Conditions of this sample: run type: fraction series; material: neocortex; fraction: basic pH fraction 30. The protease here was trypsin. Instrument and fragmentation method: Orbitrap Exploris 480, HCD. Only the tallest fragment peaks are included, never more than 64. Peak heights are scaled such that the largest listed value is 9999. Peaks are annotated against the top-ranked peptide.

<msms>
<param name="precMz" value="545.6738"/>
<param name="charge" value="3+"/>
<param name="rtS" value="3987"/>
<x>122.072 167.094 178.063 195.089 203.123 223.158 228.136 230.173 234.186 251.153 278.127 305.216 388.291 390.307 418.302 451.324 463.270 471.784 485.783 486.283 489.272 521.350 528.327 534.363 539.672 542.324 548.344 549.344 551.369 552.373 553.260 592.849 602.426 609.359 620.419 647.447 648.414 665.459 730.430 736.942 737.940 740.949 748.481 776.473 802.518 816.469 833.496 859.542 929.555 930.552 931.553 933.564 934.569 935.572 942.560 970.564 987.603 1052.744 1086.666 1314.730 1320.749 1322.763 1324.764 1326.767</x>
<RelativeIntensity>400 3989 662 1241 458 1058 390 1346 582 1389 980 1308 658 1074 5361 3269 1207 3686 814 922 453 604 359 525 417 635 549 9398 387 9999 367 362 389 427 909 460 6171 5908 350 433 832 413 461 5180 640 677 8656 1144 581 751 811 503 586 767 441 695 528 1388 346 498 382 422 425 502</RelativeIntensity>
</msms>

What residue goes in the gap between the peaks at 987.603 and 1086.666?
The match is valine (V): gap 99.063, residue mass 99.068.

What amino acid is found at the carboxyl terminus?
Lysine (K).

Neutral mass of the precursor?
Taking the proton mass 1.00728 off the m/z and then multiplying by 3 gives 1634.000 Da.

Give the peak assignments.
451.324  y1
552.373  y2
665.459  y3
802.518  y4
859.542  y5
987.603  y6
1086.666  y7
609.359  y8^2+
418.302  b1
549.344  b2
648.414  b3
776.473  b4
833.496  b5
970.564  b6
485.783  b6^2+
542.324  b7^2+
592.849  b8^2+
534.363  y2-H2O
647.447  y3-H2O
816.469  b5-NH3
390.307  a1
521.350  a2
620.419  a3
748.481  a4
942.560  a6
539.672  precursor-H2O^3+
167.094  int(GH-CO)
195.089  int(GH)
223.158  int(HL-CO)
228.136  int(VQ)
251.153  int(HL)
305.216  tag ion
486.283  b6^2+ iso1

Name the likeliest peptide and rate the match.
(+304.21)-LMVQGHLTK(+304.21) [almost certain]

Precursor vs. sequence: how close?
The mass error is +9.8 ppm, as the calculated m/z is 545.6684.

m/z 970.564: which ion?
The annotation at m/z 970.564 is b6, which stands for the first 6 residues (LMVQGH), charge 1+.

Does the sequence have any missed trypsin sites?
The peptide contains none.

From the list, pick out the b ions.
b1, b2, b3, b4, b5, b6, b7 and b8.